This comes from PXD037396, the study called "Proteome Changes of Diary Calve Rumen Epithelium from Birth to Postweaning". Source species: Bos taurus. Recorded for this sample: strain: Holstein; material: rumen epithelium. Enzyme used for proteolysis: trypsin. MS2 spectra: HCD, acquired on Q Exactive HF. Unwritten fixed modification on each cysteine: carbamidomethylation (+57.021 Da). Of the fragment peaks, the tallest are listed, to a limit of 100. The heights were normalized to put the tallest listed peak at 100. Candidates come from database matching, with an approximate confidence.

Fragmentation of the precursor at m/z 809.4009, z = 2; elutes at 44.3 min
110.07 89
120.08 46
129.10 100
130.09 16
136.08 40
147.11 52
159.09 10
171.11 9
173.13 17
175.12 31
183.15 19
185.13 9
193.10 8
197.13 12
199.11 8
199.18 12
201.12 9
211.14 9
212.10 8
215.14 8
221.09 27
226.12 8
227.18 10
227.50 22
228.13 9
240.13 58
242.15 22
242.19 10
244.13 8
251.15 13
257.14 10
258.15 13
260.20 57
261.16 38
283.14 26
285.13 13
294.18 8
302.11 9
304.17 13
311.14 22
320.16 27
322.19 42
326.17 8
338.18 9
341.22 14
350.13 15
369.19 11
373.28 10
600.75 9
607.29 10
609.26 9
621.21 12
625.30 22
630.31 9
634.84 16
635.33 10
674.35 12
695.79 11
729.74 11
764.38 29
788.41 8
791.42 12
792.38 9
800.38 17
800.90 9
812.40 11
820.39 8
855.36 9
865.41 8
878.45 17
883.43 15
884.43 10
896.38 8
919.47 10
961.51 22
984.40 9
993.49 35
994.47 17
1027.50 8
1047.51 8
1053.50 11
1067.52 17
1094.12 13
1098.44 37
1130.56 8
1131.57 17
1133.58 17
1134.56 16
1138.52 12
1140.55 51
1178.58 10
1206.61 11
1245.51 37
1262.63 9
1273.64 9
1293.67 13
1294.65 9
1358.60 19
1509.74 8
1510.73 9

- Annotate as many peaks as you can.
  129.10: y1-H2O | 260.20: y2 | 147.11: y1 | 1140.55: y9 | 120.08: immonium F | 136.08: immonium Y | 1098.44: b9 | 1245.51: b10 | 993.49: y8 | 221.09: b2 | 625.30: b5 | 1358.60: b11 | 878.45: y7 | 800.38: p-H2O(2+) | 130.09: y1-NH3 | 634.84: y10(2+) | 350.13: b3 | 242.19: y2-H2O | 373.28: y3 | 607.29: b5-H2O | 855.36: b7 | 984.40: b8 | 193.10: a2

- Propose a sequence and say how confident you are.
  {"YGEKFDDENFILK": "fairly high, 90%"}

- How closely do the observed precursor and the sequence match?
  Referenced to the computed m/z of 809.3934, the error is +9.3 ppm.

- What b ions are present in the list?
  b2, b3, b5, b7, b8, b9, b10 and b11.

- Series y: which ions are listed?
  y1, y2, y3, y7, y8, y9 and y10.